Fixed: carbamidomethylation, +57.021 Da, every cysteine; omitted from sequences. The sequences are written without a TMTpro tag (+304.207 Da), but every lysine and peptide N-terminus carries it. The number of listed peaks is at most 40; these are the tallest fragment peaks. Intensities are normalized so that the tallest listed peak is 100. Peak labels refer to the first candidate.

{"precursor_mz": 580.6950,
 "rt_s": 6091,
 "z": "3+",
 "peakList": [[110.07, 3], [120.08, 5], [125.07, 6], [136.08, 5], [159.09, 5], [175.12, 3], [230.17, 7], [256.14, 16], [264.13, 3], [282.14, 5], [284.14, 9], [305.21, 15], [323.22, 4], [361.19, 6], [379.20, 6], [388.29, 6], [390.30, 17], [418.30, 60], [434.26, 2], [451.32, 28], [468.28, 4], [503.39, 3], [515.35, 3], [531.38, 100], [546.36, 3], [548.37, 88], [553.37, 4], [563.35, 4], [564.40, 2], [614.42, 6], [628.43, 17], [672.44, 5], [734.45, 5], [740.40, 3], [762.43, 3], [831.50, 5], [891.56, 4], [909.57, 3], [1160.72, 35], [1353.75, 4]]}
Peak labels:
451.32,y1 +K
548.37,y2 +P
734.45,y3 +W
831.50,y4 +P
418.30,b1 +I
531.38,b2 +L
628.43,b3 +P
909.57,b6 +PPS
891.56,b6-18
390.30,a1
503.39,a2
256.14,internal PW-28
264.13,internal PPS-18
282.14,internal PPS
284.14,internal PW
379.20,internal PPPS
159.09,immonium W
305.21,tag ion
ID: ILPPPSPWPK (confident, 99%)
Formula: C73[13C]14H136N14[15N]4O18
Calculated monoisotopic mass: 1739.0631 Da
Bonds covered: 7 of 9
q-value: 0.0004
Source protein: ADP-ribosylation factor-binding protein GGA2 (Gga2, Q6P5E6)
Location: 175-184
Protein's organism: Mus musculus

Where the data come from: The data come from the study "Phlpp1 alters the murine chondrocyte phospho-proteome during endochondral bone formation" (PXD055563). Species: Mus musculus. Sample details: material: chondrocytes; extract: total protein (unenriched); fraction: 12. Protease: trypsin. The instrument used was Orbitrap Fusion Lumos.